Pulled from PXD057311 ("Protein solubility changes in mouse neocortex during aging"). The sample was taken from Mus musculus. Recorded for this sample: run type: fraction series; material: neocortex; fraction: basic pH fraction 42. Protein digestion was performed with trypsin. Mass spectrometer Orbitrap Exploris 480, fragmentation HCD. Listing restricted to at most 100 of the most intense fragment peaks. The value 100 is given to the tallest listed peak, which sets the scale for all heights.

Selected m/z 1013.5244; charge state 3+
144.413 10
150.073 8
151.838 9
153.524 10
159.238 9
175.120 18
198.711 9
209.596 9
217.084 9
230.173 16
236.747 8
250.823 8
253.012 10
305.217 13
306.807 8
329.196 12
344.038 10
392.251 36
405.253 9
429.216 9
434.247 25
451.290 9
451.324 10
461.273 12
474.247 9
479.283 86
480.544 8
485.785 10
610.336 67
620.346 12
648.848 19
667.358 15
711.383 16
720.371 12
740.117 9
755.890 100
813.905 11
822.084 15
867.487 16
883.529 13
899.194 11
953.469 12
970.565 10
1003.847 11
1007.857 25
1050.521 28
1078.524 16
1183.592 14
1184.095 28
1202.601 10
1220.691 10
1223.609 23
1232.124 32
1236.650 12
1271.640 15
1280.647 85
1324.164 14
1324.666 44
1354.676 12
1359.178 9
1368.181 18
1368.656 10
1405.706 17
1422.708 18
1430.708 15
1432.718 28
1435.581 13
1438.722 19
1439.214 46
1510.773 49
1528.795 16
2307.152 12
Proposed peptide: (+304.21)-SSPPPLSGASEVDAGELGSERTPPSPGR 90%
PTMs: a TMTpro tag on the N-terminus
Molecular formula: C122[13C]7H209N35[15N]2O47
Calculated mass: 3037.5277 Da
Bonds covered: 13 of 27
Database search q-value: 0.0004
Protein's organism: Mus musculus
Measured neutral mass: 3037.551 Da
Residues the ladder does not order: P5-L6, G8-D13, G15-E20, P23-S25, P26-G27
Annotation: y1 175.120, internal SE 217.084, whole tag 305.217, y3 329.196, b1 392.251, internal PPPL 405.253, y8^2+ 434.247, a2 451.290, b2-H2O 461.273, b2 479.283, y6 610.336, y7 711.383, y14^2+ 720.371, y15^2+ 755.890, y8 867.487, b6 883.529, b7 970.565, parent-NH3^3+ 1007.857, y22^2+ 1078.524, y24^2+ 1183.592, y24^2+ iso1 1184.095, y25-NH3^2+ 1223.609, y25^2+ 1232.124, y12-NH3 1236.650, y26-H2O^2+ 1271.640, y26^2+ 1280.647, y27^2+ 1324.164, y14-NH3 1422.708, b27^2+ 1432.718, y15 1510.773, b13 1528.795